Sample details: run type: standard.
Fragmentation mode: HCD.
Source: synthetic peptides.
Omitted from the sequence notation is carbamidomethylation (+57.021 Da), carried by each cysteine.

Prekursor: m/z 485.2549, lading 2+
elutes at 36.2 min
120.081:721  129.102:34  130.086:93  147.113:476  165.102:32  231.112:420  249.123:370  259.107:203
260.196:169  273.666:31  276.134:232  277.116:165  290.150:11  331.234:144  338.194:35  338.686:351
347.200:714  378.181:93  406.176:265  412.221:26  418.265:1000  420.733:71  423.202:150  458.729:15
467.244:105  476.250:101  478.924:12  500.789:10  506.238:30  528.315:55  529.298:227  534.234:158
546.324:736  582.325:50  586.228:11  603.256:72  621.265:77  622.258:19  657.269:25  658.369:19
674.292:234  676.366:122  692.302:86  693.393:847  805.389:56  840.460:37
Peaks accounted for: 120.081 [imm F]; 129.102 [y1-H2O]; 130.086 [y1-NH3]; 147.113 [y1]; 249.123 [a2]; 259.107 [b2-H2O]; 260.196 [y2]; 273.666 [y5++]; 276.134 [int. FQ]; 277.116 [b2]; 331.234 [y3]; 338.194 [y6-H2O++]; 338.686 [y6-NH3++]; 347.200 [y6++]; 406.176 [b3-H2O]; 412.221 [y7-NH3++]; 418.265 [y4]; 420.733 [y7++]; 423.202 [int. FFQ]; 476.250 [p-H2O++]; 528.315 [y5-H2O]; 529.298 [y5-NH3]; 534.234 [b4-H2O]; 546.324 [y5]; 621.265 [b5-H2O]; 676.366 [y6-NH3]; 692.302 [b6-H2O]; 693.393 [y6]; 805.389 [b7-H2O]; 840.460 [y7]
Interpretation: EFFQSAIK
Match probability: 99%
Formula: C46H68N10O13 | Explained intensity: 87%